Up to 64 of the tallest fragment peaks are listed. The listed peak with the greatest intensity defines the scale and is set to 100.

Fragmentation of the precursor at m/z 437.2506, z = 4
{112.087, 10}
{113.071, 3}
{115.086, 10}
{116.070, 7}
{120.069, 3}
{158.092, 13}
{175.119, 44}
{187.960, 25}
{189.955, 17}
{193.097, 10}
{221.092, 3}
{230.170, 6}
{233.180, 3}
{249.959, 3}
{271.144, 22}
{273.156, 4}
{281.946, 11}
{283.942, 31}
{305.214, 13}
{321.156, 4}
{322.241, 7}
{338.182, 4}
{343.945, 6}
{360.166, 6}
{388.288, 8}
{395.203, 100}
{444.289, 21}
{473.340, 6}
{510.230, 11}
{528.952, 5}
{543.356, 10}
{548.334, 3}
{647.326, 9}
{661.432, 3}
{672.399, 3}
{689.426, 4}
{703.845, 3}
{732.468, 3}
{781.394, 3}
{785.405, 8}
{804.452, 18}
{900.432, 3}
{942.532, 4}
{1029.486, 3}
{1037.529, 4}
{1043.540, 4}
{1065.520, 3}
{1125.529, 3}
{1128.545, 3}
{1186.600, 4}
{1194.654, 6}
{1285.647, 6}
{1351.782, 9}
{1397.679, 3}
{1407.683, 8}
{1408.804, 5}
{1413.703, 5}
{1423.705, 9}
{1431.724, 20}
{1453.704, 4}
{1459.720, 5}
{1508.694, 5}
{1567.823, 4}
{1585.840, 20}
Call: (tmtpro)-RVEDK(tmtpro)DGYR - high, 99%
Formula: C63[13C]14H126N18[15N]4O23 | Calculated mass: 1744.9717 Da | Precursor error: +0.9 ppm | Share of listed intensity explained: 41% | Bonds covered: 7 of 8 | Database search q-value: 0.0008 | Neutral mass: 1744.973 Da | Residues whose order the peaks leave open: R1-V2
Annotation: imm. R-NH3 (112.087), y1-NH3 (158.092), y1 (175.119), tag ion (305.214), y2-NH3 (321.156), y2 (338.182), y3 (395.203), y4 (510.230), b2-NH3 (543.356), a3 (661.432), b3-NH3 (672.399), b3 (689.426), b4 (804.452), y5 (942.532), y7 (1186.600), b6 (1351.782), b7 (1408.804)

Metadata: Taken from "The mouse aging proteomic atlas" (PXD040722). This sample is of Mus musculus origin. Sample conditions: strain: C57BL/6J; genotype: wild type; mixed in run: ages 6, 15, 24 and 30 months. The digesting enzyme was trypsin. The mass spectrometer used for acquisition was Orbitrap Fusion Lumos.